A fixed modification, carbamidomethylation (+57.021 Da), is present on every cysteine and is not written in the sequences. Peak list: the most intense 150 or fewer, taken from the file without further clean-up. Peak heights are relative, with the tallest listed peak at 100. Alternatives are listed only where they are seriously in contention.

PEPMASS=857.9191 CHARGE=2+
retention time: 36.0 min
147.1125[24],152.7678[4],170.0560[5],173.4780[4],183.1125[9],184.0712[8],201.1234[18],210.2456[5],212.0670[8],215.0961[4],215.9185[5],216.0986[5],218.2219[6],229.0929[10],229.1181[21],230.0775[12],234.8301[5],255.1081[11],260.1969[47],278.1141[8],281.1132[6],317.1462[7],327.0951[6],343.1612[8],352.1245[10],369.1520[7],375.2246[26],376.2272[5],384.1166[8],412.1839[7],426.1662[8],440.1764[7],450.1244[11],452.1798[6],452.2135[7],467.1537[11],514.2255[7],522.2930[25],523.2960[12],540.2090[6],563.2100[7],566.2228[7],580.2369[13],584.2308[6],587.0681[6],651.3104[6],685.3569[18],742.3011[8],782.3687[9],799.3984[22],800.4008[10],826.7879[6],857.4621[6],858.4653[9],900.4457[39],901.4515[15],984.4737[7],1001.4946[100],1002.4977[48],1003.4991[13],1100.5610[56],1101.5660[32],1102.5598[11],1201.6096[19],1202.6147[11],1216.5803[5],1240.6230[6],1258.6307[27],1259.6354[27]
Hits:
1. IDNNGTVTTNYFDLK (99%)
PTMs: none
Calculated mass: 1713.8210 Da
Precursor mass error: +1.6 ppm
Matched intensity: 76%
Backbone bonds with an ion: 13 of 14
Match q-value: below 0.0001
Taxon: Flavobacterium johnsoniae
Residues whose order the peaks leave open: I1-D2
Peak identities: 1001.4946 y8 | 1100.5610 y9 | 1002.4977 y8 iso1 | 260.1969 y2 | 900.4457 y7 | 1101.5660 y9 iso1 | 1258.6307 y11 | 1259.6354 y11 iso1 | 375.2246 y3 | 522.2930 y4 | 147.1125 y1 | 799.3984 y6 | 229.1181 b2 | 1201.6096 y10 | 685.3569 y5 | 201.1234 a2 | 901.4515 y7 iso1 | 1003.4991 y8 iso2 | 230.0775 internal DN | 523.2960 y4 iso1 | 1102.5598 y9 iso2 | 1202.6147 y10 iso1 | 229.0929 internal NN | 800.4008 y6 iso1 | 782.3687 y6-NH3 | 343.1612 b3 | 278.1141 internal NY | 426.1662 internal YFD | 317.1462 internal TTN | 514.2255 b5 | 984.4737 y8-NH3 | 440.1764 b4-NH3 | 1240.6230 y11-H2O | 540.2090 internal NYFD | 376.2272 y3 iso1 | 216.0986 internal TN

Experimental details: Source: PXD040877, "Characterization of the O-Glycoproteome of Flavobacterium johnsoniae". Derived from Flavobacterium johnsoniae UW101. Cells fractionated into membrane, soluble and culture fluid; SDS-PAGE, 12 gel bands excised, in-gel trypsin digestion; label-free LC-MS/MS on Orbitrap Fusion Lumos. Sample details: strain: UW101; extract: SDS-PAGE gel bands, trypsin digest. Digested with trypsin. The mass spectrometer used for acquisition was Orbitrap Fusion Lumos.